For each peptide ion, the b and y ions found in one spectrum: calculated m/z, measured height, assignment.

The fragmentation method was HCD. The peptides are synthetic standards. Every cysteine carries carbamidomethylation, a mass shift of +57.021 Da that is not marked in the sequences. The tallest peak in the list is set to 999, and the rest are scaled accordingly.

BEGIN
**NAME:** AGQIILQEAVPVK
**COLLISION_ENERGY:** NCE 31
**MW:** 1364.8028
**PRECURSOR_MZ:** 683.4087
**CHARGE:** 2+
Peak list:
129.07 (104)(b2+) 147.11 (149)(y1+) 246.18 (40)(y2+) 257.12 (780)(b3+) 343.23 (999)(y3+)
370.21 (412)(b4+) 442.30 (179)(y4+) 483.29 (160)(b5+) 498.81 (4)(y9++) 513.34 (70)(y5+)
596.38 (53)(b6+) 642.38 (111)(y6+) 724.44 (15)(b7+) 770.44 (195)(y7+) 853.48 (25)(b8+)
883.52 (465)(y8+) 924.51 (55)(b9+) 996.61 (396)(y9+) 1023.58 (16)(b10+) 1109.69 (139)(y10+)
END

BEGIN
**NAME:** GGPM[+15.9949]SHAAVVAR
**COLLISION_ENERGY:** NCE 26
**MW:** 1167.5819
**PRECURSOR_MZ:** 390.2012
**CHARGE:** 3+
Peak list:
115.05 (254)(b2+) 173.12 (13)(y3++) 175.12 (111)(y1+) 212.10 (65)(b3+) 222.65 (45)(y4++)
246.16 (153)(y2+) 258.17 (15)(y5++) 292.12 (50)(b6++) 293.69 (28)(y6++) 327.64 (53)(b7++)
345.22 (538)(y3+) 359.14 (30)(b4+) 362.22 (148)(y7++) 363.16 (56)(b8++) 405.73 (352)(y8++)
412.69 (15)(b9++) 444.29 (573)(y4+) 479.25 (527)(y9++) 515.33 (485)(y5+) 527.78 (999)(y10++)
556.29 (30)(y11++) 583.23 (45)(b6+) 586.37 (336)(y6+) 654.27 (14)(b7+) 723.43 (40)(y7+)
725.30 (32)(b8+) 810.46 (98)(y8+) 824.37 (10)(b9+) 957.49 (9)(y9+)
END

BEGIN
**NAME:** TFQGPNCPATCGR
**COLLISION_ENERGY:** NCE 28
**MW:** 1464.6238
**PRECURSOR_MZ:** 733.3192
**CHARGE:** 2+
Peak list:
175.12 (24)(y1+) 232.14 (95)(y2+) 249.12 (197)(b2+) 331.16 (8)(y6++) 377.18 (135)(b3+)
392.17 (159)(y3+) 411.17 (22)(y7++) 434.20 (102)(b4+) 468.19 (7)(y8++) 493.22 (150)(y4+)
516.72 (264)(y9++) 545.23 (246)(y10++) 564.26 (55)(y5+) 609.26 (509)(y11++) 645.30 (36)(b6+)
661.31 (798)(y6+) 682.80 (62)(y12++) 805.33 (63)(b7+) 821.34 (216)(y7+) 935.38 (57)(y8+)
973.42 (19)(b9+) 1032.43 (462)(y9+) 1074.47 (12)(b10+) 1089.46 (999)(y10+) 1217.52 (168)(y11+)
END

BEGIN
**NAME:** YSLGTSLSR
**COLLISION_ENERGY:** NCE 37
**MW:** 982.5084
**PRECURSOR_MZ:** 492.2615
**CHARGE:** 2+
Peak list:
175.12 (180)(y1+) 251.10 (219)(b2+) 262.15 (62)(y2+) 375.24 (62)(y3+) 462.27 (173)(y4+)
563.31 (192)(y5+) 620.34 (999)(y6+) 733.42 (644)(y7+) 820.45 (528)(y8+)
END

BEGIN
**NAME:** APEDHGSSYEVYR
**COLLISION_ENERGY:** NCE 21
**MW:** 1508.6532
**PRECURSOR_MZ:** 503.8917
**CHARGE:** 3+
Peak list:
169.10 (185)(b2+) 175.12 (61)(y1+) 275.62 (73)(b5++) 304.13 (45)(b6++) 338.18 (176)(y2+)
347.64 (187)(b7++) 365.18 (159)(y5++) 391.16 (107)(b8++) 437.25 (463)(y3+) 472.69 (249)(b9++)
537.21 (392)(b10++) 549.25 (93)(y9++) 566.29 (620)(y4+) 606.77 (121)(y10++) 671.29 (908)(y11++)
719.82 (999)(y12++) 729.36 (129)(y5+) 781.31 (64)(b8+) 816.39 (98)(y6+) 960.44 (69)(y8+)
END

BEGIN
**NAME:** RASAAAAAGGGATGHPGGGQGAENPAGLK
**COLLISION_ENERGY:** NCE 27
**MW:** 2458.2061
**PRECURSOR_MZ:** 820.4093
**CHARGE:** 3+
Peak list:
147.11 (100)(y1+) 260.20 (61)(y2+) 317.22 (105)(y3+) 485.31 (183)(y5+) 599.35 (120)(y6+)
604.30 (999)(b15++) 626.82 (724)(y14++) 670.36 (57)(b8+) 695.35 (85)(y15++) 709.85 (70)(b18++)
723.86 (81)(y16++) 774.38 (67)(y17++) 802.39 (208)(b20++) 856.45 (117)(y9+) 866.42 (68)(b22++)
930.94 (263)(b23++) 930.95 (263)(y22++) 987.96 (412)(b24++) 1041.53 (97)(y11+) 1070.53 (235)(b14+)
1072.00 (77)(b26++) 1100.52 (181)(b27++) 1157.06 (72)(b28++) 1207.59 (382)(b15+) 1252.63 (834)(y14+)
END

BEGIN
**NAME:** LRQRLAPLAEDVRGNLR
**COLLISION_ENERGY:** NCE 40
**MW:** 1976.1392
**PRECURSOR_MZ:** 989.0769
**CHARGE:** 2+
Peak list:
175.12 (719)(y1+) 270.19 (343)(b2+) 288.20 (158)(y2+) 398.25 (151)(b3+) 459.27 (520)(y4+)
554.35 (151)(b4+) 620.34 (101)(y11++) 632.36 (576)(b11++) 714.44 (999)(y6+) 829.46 (181)(y7+)
845.48 (249)(b15++) 854.48 (346)(y15++) 902.02 (393)(b16++) 1148.69 (200)(b10+) 1263.72 (348)(b11+)
END

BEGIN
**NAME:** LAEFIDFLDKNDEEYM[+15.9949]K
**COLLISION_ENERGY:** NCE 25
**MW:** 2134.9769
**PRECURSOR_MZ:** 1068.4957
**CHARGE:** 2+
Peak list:
147.11 (232)(y1+) 185.13 (269)(b2+) 294.15 (999)(y2+) 314.17 (292)(b3+) 457.21 (885)(y3+)
461.24 (648)(b4+) 574.32 (461)(b5+) 586.25 (264)(y4+) 689.35 (559)(b6+) 715.30 (532)(y5+)
830.32 (210)(y6+) 836.42 (499)(b7+) 840.39 (453)(b14++) 911.91 (743)(y14++) 944.37 (293)(y7+)
949.50 (283)(b8+) 976.44 (558)(y15++) 995.44 (290)(b16++) 1064.53 (287)(b9+) 1072.46 (794)(y8+)
1187.49 (775)(y9+) 1300.57 (462)(y10+) 1421.69 (557)(b12+) 1447.64 (611)(y11+) 1562.67 (684)(y12+)
1675.75 (243)(y13+) 1679.78 (509)(b14+) 1989.88 (193)(b16+)
END